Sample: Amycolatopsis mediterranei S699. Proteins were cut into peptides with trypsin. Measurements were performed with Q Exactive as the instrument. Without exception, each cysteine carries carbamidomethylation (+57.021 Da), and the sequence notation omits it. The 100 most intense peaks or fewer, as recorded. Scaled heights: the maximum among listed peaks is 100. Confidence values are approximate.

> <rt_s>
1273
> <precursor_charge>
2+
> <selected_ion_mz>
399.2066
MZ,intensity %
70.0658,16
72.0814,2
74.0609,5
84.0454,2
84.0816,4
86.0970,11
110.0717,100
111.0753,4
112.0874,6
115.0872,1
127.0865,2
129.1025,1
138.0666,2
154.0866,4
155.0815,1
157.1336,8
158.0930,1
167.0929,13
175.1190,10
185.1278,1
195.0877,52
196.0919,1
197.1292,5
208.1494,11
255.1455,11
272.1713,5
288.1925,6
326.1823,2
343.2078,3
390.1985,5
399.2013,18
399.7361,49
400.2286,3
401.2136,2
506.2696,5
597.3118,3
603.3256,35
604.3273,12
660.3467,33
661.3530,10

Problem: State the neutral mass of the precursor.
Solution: 796.399 Da, obtained as 2 × (m/z − 1.00728).

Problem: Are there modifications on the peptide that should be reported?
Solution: No, nothing to report.

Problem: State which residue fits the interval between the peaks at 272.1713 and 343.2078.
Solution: Delta = 71.0365; match: alanine (A) (residue mass 71.0371).

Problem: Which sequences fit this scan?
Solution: HGPYAPR (99%)

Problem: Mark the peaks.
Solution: immonium P 70.0658; immonium H 110.0717; immonium H iso1 111.0753; immonium R-NH3 112.0874; int(GP-CO) 127.0865; int(GP) 155.0815; y1-NH3 158.0930; a2 167.0929; y1 175.1190; b2 195.0877; b2 iso1 196.0919; y2-NH3 255.1455; y2 272.1713; y3-NH3 326.1823; y3 343.2078; parent-H2O²⁺ 390.1985; y4 506.2696; y5 603.3256; y5 iso1 604.3273; y6 660.3467; y6 iso1 661.3530

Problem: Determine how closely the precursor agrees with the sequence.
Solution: The error is +0.8 ppm relative to the theoretical m/z of 399.2063.

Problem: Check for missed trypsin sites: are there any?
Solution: Missed sites: 0.

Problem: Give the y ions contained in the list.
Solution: y1, y2, y3, y4, y5 and y6.

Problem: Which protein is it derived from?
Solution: Oxidoreductase (RAM_01050, A0A9R0NQD7), residues 144 to 150.